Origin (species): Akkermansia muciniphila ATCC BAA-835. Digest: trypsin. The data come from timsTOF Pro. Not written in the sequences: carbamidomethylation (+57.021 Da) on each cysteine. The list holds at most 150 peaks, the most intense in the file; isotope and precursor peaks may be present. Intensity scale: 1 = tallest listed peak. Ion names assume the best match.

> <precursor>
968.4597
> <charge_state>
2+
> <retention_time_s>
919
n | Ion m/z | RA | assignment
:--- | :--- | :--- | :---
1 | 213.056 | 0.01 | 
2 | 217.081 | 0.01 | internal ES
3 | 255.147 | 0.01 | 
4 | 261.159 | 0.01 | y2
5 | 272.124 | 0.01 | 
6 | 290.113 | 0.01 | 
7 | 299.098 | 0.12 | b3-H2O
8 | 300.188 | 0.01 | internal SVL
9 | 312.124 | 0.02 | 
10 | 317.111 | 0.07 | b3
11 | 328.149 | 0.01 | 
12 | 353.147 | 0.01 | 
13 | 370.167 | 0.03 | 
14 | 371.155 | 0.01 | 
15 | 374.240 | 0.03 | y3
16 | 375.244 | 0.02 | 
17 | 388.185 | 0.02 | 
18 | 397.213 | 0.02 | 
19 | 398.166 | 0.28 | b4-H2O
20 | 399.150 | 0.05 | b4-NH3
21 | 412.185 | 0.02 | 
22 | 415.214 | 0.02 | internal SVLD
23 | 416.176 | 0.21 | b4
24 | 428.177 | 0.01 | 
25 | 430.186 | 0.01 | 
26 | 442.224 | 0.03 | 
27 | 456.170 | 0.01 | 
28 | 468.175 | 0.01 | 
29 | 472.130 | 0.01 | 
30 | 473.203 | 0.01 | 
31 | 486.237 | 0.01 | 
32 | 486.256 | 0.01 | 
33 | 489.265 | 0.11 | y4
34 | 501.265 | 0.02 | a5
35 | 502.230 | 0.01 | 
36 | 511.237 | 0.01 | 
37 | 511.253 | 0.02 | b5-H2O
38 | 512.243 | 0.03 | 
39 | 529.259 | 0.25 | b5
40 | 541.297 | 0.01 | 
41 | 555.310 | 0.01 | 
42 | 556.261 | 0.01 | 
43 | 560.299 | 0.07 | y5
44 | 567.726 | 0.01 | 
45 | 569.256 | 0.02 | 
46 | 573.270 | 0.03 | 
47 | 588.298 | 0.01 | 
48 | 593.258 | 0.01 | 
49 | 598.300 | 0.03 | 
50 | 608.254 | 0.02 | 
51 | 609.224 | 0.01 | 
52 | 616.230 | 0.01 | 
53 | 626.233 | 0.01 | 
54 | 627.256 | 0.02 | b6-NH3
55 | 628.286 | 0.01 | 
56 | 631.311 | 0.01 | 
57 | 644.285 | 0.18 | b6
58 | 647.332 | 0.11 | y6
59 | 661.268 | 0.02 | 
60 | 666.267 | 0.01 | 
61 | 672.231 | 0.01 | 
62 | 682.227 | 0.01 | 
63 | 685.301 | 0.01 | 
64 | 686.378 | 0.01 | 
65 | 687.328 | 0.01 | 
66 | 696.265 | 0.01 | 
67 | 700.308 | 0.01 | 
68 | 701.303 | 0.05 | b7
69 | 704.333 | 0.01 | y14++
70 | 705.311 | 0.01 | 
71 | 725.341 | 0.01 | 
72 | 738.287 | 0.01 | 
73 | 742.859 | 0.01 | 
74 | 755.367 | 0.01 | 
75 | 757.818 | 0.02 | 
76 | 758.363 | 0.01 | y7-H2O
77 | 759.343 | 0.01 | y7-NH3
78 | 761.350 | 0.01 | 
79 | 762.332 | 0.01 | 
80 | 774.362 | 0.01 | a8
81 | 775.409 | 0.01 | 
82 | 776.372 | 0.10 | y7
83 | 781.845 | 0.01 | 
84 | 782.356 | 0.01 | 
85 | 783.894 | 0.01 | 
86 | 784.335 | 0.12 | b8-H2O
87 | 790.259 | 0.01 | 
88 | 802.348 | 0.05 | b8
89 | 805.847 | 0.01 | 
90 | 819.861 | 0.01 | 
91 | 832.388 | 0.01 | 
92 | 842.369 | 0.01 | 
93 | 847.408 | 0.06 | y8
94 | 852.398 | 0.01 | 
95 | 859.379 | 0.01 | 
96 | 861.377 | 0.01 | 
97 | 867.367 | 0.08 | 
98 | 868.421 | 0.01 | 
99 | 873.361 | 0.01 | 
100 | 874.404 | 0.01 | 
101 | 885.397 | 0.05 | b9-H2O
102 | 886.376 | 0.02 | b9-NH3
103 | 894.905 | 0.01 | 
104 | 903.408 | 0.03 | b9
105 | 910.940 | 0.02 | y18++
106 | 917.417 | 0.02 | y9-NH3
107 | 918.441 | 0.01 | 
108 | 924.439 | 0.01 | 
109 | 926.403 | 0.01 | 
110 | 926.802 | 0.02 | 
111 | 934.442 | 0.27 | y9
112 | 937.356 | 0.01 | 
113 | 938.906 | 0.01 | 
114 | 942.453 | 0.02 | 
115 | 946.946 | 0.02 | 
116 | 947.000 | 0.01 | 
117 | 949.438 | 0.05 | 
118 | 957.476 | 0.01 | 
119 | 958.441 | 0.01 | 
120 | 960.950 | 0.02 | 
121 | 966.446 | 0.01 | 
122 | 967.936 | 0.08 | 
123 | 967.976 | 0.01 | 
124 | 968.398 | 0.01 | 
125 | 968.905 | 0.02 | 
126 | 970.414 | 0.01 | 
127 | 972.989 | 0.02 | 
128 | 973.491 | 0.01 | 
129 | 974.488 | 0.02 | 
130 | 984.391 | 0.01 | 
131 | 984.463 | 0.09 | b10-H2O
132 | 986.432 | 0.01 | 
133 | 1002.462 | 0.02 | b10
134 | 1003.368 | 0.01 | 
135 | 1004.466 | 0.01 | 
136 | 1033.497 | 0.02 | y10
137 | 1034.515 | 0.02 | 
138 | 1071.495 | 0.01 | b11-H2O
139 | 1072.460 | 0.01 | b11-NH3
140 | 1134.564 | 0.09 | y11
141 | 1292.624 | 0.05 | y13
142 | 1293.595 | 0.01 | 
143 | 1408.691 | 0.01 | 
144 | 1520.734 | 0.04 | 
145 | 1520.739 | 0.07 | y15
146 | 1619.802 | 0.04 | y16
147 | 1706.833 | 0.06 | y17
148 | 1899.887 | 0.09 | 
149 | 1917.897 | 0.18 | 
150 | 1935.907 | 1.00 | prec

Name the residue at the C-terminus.
That is lysine (K).

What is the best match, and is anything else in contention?
DNSVLDGTTVSAESADLNK
ID confidence: 99%

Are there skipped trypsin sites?
Missed sites: 0.

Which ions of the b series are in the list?
b3, b4, b5, b6, b7, b8, b9 and b10.

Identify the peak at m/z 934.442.
The ion y9 accounts for m/z 934.442: the last 9 residues (SAESADLNK), charge 1+.

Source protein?
Outer membrane autotransporter barrel domain protein (Amuc_0687, B2UPY9), residues 297 to 315.